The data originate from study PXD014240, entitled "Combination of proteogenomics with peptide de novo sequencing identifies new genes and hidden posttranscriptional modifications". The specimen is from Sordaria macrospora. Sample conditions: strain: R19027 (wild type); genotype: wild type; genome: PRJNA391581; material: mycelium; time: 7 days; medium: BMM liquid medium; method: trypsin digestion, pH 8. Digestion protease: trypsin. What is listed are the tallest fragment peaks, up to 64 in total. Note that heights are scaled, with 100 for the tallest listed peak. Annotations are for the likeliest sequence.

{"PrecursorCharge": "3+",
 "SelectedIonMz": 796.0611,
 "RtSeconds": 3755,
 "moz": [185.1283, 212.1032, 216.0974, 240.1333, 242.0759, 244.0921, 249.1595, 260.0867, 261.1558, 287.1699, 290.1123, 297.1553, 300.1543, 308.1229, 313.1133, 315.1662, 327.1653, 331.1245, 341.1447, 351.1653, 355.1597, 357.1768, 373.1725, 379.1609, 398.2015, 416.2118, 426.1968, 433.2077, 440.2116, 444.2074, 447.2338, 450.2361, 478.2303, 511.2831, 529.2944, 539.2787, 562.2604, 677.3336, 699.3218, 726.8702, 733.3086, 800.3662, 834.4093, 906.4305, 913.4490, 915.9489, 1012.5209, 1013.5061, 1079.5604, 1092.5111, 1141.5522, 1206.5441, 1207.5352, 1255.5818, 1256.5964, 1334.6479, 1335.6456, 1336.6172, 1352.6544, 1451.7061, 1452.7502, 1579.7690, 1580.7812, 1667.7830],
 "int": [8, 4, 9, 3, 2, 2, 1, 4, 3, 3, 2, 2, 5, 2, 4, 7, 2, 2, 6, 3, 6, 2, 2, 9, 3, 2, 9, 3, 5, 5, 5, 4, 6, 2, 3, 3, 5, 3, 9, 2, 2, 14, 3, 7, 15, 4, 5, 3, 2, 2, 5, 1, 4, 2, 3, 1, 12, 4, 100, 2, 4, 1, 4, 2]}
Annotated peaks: 261.1558 is y2 +NK, 447.2338 is y3 +W, 562.2604 is y4 +D, 699.3218 is y5 +H, 800.3662 is y6 +T, 913.4490 is y7 +L, 1012.5209 is y8 +V, 1141.5522 is y9 +E, 1255.5818 is y10 +N, 1352.6544 is y11 +P, 1451.7061 is y12 +V, 1579.7690 is y14 +GA, 185.1283 is b2 +LA, 300.1543 is b3 +D, 357.1768 is b4 +G, 444.2074 is b5 +S, 1334.6479 is y11-H2O, 1335.6456 is y11-NH3, 906.4305 is y16-H2O^2, 1092.5111 is y20-H2O^2, 426.1968 is b5-H2O, 539.2787 is b6-H2O, 416.2118 is a5, 212.1032 is PN internal, 216.0974 is SGA internal, 242.0759 is DGS-H2O internal, 244.0921 is NE internal, 260.0867 is DGS internal, 290.1123 is YSG-H2O internal, 308.1229 is YSG internal, 315.1662 is SGAV internal, 331.1245 is ADGS internal, 341.1447 is PNE internal, 373.1725 is DGSI internal, 379.1609 is YSGA internal, 440.2116 is VPNE internal
Ranked matches:
1. LADGSIYSGAVPNEVLTHDWNK (99%)
Formula: C106H160N28O35 | Theoretical neutral mass: 2385.1601 Da | Mass error: +0.6 ppm | Bond coverage: 16 of 21 | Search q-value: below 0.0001 | Protein: Peroxin-7 (SMACR_00888, A0A8S8ZPW1) | Protein's organism: Sordaria macrospora | Order not fixed by the main ion series: L1-A2, I6-S8, G9-A10, N21-K22